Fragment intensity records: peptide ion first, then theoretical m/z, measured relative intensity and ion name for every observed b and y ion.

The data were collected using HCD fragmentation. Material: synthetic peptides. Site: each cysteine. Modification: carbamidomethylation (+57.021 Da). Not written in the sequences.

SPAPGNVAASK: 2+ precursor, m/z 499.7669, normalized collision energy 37
147.11 (6.3) (y1)
185.09 (100.0) (b2)
234.14 (12.2) (y2)
256.13 (30.5) (b3)
305.18 (10.4) (y3)
353.18 (0.5) (b4)
372.21 (54.8) (y8 2+)
376.22 (23.8) (y4)
407.72 (2.5) (y9 2+)
410.20 (0.6) (b5)
456.25 (1.9) (y10 2+)
475.29 (7.1) (y5)
524.25 (1.0) (b6)
589.33 (5.9) (y6)
623.31 (1.1) (b7)
646.35 (21.4) (y7)
694.35 (0.3) (b8)
743.40 (65.6) (y8)
765.39 (0.2) (b9)
814.44 (16.4) (y9)
911.49 (0.6) (y10)

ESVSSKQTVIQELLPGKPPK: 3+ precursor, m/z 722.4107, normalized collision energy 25
147.11 (9.1) (y1)
217.08 (4.7) (b2)
244.17 (4.5) (y2)
312.20 (14.8) (y6 2+)
316.15 (4.0) (b3)
341.22 (21.7) (y3)
368.74 (3.1) (y7 2+)
553.83 (8.4) (y10 2+)
594.32 (8.9) (b11 2+)
610.37 (5.7) (y11 2+)
618.31 (3.3) (b6)
623.39 (100.0) (y6)
658.84 (53.5) (b12 2+)
715.38 (32.8) (b13 2+)
736.47 (24.6) (y7)
771.92 (4.2) (b14 2+)
849.56 (6.7) (y8)
882.02 (3.6) (y16 2+)
925.54 (7.5) (y17 2+)
946.48 (10.3) (b9)
975.08 (6.0) (y18 2+)
978.60 (7.4) (y9)
1059.57 (6.8) (b10)
1106.66 (7.7) (y10)
1316.67 (4.8) (b12)
1542.84 (4.6) (b14)

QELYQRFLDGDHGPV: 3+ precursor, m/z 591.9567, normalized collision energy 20
215.14 (14.2) (y2)
258.11 (20.2) (b2)
272.16 (10.9) (y3)
348.65 (8.3) (y7 2+)
371.19 (6.1) (b3)
405.19 (4.2) (y8 2+)
409.22 (2.7) (y4)
483.25 (4.8) (b7 2+)
524.25 (2.4) (y5)
534.26 (5.6) (b4)
539.79 (6.0) (b8 2+)
556.78 (59.2) (y10 2+)
581.27 (28.4) (y6)
597.30 (3.6) (b9 2+)
620.81 (98.4) (y11 2+)
696.29 (78.8) (y7)
702.34 (100.0) (y12 2+)
751.85 (7.0) (b12 2+)
758.88 (70.4) (y13 2+)
780.37 (10.8) (b13 2+)
809.38 (15.0) (y8)
823.40 (12.9) (y14 2+)
956.45 (6.0) (y9)

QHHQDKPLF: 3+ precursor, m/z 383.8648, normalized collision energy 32
166.09 (100.0) (y1)
266.12 (10.4) (b2)
279.17 (7.3) (y2)
376.22 (13.5) (y3)
403.18 (11.8) (b3)
442.73 (6.5) (y7 2+)
619.34 (5.4) (y5)
646.27 (9.9) (b5)

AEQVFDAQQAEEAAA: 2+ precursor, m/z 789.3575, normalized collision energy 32
161.09 (27.1) (y2)
201.09 (60.0) (b2)
232.13 (13.1) (y3)
329.15 (100.0) (b3)
361.17 (12.2) (y4)
428.21 (49.0) (b4)
575.28 (22.4) (b5)
690.31 (19.1) (b6)
761.35 (14.9) (b7)
889.41 (20.8) (b8)
1017.46 (23.3) (b9)
1088.50 (11.1) (b10)

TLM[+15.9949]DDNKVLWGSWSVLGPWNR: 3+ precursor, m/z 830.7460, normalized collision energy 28
175.12 (5.9) (y1)
215.14 (7.3) (b2)
286.65 (3.6) (y4 2+)
572.29 (31.1) (y4)
616.80 (3.8) (b10 2+)
629.32 (100.0) (y5)
645.31 (4.5) (b11 2+)
688.83 (5.7) (b12 2+)
742.40 (56.7) (y6)
825.39 (8.6) (b14 2+)
834.37 (3.7) (b7)
841.47 (16.8) (y7)
928.50 (36.9) (y8)
933.43 (7.5) (b8)
1046.52 (13.5) (b9)
1114.58 (27.8) (y9)
1138.55 (8.2) (y19 2+)
1201.61 (6.2) (y10)
1232.60 (9.3) (b10)
1258.63 (9.7) (y11)

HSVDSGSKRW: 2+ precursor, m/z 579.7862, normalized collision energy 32
225.10 (72.9) (b2)
324.17 (10.7) (b3)
439.19 (16.0) (b4)
477.74 (29.8) (b9 2+)
511.26 (18.5) (y9 2+)
633.35 (15.2) (y5)
720.38 (47.5) (y6)
835.41 (71.1) (y7)
934.47 (86.5) (y8)
1021.51 (100.0) (y9)

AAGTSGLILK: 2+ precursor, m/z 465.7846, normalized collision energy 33
143.08 (70.9) (b2)
147.11 (17.6) (y1)
200.10 (12.3) (b3)
260.20 (23.9) (y2)
301.15 (3.4) (b4)
315.71 (1.2) (y6 2+)
366.24 (2.2) (y7 2+)
373.28 (15.9) (y3)
486.36 (3.2) (y4)
543.39 (17.0) (y5)
558.29 (0.9) (b7)
630.42 (42.5) (y6)
731.47 (16.0) (y7)
788.49 (100.0) (y8)
859.52 (14.8) (y9)

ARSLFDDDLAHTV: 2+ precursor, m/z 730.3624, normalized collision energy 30
110.07 (77.1) (imm H)
118.09 (0.5) (y1)
219.13 (9.8) (y2)
228.15 (3.8) (b2)
315.18 (1.9) (b3)
356.19 (33.3) (y3)
403.20 (0.8) (b7 2+)
427.23 (6.0) (y4)
428.26 (1.1) (b4)
460.71 (4.0) (b8 2+)
517.25 (2.7) (b9 2+)
540.31 (5.2) (y5)
552.77 (2.1) (b10 2+)
575.33 (2.7) (b5)
621.30 (59.1) (b11 2+)
655.34 (3.5) (y6)
671.82 (56.4) (b12 2+)
690.36 (17.4) (b6)
770.37 (3.3) (y7)
805.38 (12.3) (b7)
885.39 (1.7) (y8)
920.41 (36.2) (b8)
1032.46 (1.9) (y9)
1033.49 (16.7) (b9)
1104.53 (100.0) (b10)
1232.58 (1.3) (y11)
1241.59 (4.0) (b11)

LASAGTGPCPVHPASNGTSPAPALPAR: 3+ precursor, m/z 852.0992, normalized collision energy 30
172.11 (5.5) (y3 2+)
175.12 (12.1) (y1)
185.13 (57.7) (b2)
272.16 (33.1) (b3)
312.70 (41.3) (y6 2+)
343.21 (35.0) (y3)
396.74 (13.1) (y8 2+)
400.22 (7.9) (b5)
440.26 (6.5) (y9 2+)
456.29 (7.5) (y4)
527.33 (5.2) (y5)
558.29 (4.1) (b7)
624.38 (76.0) (y6)
695.42 (10.7) (y7)
703.87 (21.3) (y15 2+)
772.40 (26.1) (y16 2+)
792.47 (100.0) (y8)
838.40 (4.5) (b18 2+)
870.46 (44.9) (y18 2+)
879.50 (32.5) (y9)
950.48 (10.6) (y19 2+)
980.55 (9.6) (y10)
999.00 (49.9) (y20 2+)
1027.52 (77.3) (y21 2+)
1037.57 (15.4) (y11)
1078.04 (31.9) (y22 2+)
1106.54 (54.3) (b24 2+)
1106.55 (54.3) (y23 2+)
1142.07 (16.1) (y24 2+)
1148.55 (6.0) (b12)
1151.62 (8.0) (y12)
1185.58 (28.7) (y25 2+)
1238.65 (13.1) (y13)
1309.69 (9.6) (y14)
1406.74 (83.2) (y15)
1543.80 (16.3) (y16)
1739.92 (5.8) (y18)

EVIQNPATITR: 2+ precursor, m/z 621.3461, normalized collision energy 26
175.12 (3.3) (y1)
229.12 (37.6) (b2)
276.17 (9.4) (y2)
329.70 (4.1) (y6 2+)
342.20 (9.7) (b3)
386.72 (2.5) (y7 2+)
389.25 (7.4) (y3)
450.75 (12.0) (y8 2+)
470.26 (6.8) (b4)
490.30 (9.7) (y4)
507.29 (19.1) (y9 2+)
556.82 (1.0) (y10 2+)
561.34 (5.0) (y5)
584.30 (8.6) (b5)
658.39 (100.0) (y6)
681.36 (0.4) (b6)
752.39 (0.5) (b7)
772.43 (63.3) (y7)
853.44 (0.3) (b8)
900.49 (42.1) (y8)
966.53 (0.3) (b9)
1013.57 (19.1) (y9)
1112.64 (0.2) (y10)

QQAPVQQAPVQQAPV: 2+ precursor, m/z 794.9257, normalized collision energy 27
215.14 (100.0) (y2)
257.12 (9.4) (b2)
286.18 (12.7) (y3)
328.16 (12.9) (b3)
414.23 (1.6) (y4)
524.28 (37.8) (b5)
542.29 (2.5) (y5)
652.34 (12.7) (b6)
738.41 (12.0) (y7)
780.40 (11.2) (b7)
809.45 (4.9) (y8)
851.44 (26.8) (b8)
937.51 (1.2) (y9)
948.49 (1.1) (b9)
1047.56 (13.4) (b10)
1065.57 (1.6) (y10)
1175.62 (4.2) (b11)
1261.69 (1.7) (y12)
1303.68 (3.6) (b12)
1374.71 (16.2) (b13)

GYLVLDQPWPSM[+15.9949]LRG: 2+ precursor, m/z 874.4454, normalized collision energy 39
221.09 (90.4) (b2)
232.14 (3.5) (y2)
334.18 (100.0) (b3)
345.22 (11.2) (y3)
433.24 (9.6) (b4)
480.24 (1.5) (y8 2+)
579.29 (3.6) (y5)
658.33 (2.5) (y11 2+)
676.34 (26.9) (y6)
862.42 (4.0) (y7)
959.48 (22.5) (y8)
1087.54 (6.1) (y9)
1202.56 (3.6) (y10)
1315.65 (2.8) (y11)

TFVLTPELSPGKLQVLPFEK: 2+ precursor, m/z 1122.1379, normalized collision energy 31
147.11 (4.0) (y1)
249.12 (100.0) (b2)
276.16 (15.0) (y2)
348.19 (97.7) (b3)
423.22 (9.3) (y3)
461.28 (22.6) (b4)
520.28 (100.0) (y4)
562.32 (22.2) (b5)
628.37 (3.4) (y11 2+)
633.36 (24.5) (y5)
671.89 (6.4) (y12 2+)
732.43 (6.9) (y6)
841.48 (41.4) (y15 2+)
860.49 (12.5) (y7)
892.00 (11.2) (y16 2+)
901.50 (5.4) (b8)
948.55 (3.3) (y17 2+)
973.57 (8.2) (y8)
988.53 (4.4) (b9)
1255.74 (47.0) (y11)
1342.77 (20.6) (y12)
1455.86 (6.1) (y13)
1511.85 (3.0) (b14)
1681.95 (69.1) (y15)
1783.00 (9.9) (y16)